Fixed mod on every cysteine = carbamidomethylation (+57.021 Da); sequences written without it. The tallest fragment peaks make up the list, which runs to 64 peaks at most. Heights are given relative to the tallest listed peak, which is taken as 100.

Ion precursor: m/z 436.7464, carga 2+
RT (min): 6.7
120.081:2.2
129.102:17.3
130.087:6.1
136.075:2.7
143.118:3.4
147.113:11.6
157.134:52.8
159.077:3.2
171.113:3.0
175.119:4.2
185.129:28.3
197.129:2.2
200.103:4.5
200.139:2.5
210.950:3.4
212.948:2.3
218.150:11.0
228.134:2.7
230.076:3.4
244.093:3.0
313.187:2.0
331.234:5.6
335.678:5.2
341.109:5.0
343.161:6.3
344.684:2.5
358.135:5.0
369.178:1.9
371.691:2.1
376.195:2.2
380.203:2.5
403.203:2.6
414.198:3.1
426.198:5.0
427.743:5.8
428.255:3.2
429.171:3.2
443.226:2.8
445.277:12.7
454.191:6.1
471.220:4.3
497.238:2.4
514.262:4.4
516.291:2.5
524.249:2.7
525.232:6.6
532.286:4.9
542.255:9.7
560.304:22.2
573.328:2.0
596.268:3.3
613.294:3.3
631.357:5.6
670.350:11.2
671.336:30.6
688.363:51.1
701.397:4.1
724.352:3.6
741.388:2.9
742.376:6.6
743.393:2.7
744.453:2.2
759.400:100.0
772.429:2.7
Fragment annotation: {"y_1": 147.113, "y_2": 218.150, "y_3": 331.234, "y_4": 445.277, "y_5": 560.304, "y_6": 688.363, "y_6(2+)": 344.684, "y_7": 759.400, "y_7(2+)": 380.203, "b_2": 185.129, "b_3": 313.187, "b_5": 542.255, "y_1-18": 129.102, "y_1-17": 130.087, "y_2-18": 200.139, "y_6-18": 670.350, "y_6-17": 671.336, "y_6-18(2+)": 335.678, "y_7-18": 741.388, "y_7-17": 742.376, "y_7-17(2+)": 371.691, "b_5-18": 524.249, "b_5-17": 525.232, "a_2": 157.134, "a_5": 514.262, "precursor-18(2+)": 427.743, "int. AQ": 200.103, "int. NL": 228.134, "int. DN": 230.076, "int. QD": 244.093, "int. DNL": 343.161, "int. QDN": 358.135, "int. DNLA": 414.198, "int. AQDN": 429.171, "int. QDNL": 471.220}
Matches:
1) IAQDNLAK | 99%
Precursor error: +2.2 ppm | Intensity explained: 83% | Bond coverage: 7 of 7 | Order taken from the database: none

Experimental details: Protease: trypsin. The peptide ions were fragmented by HCD.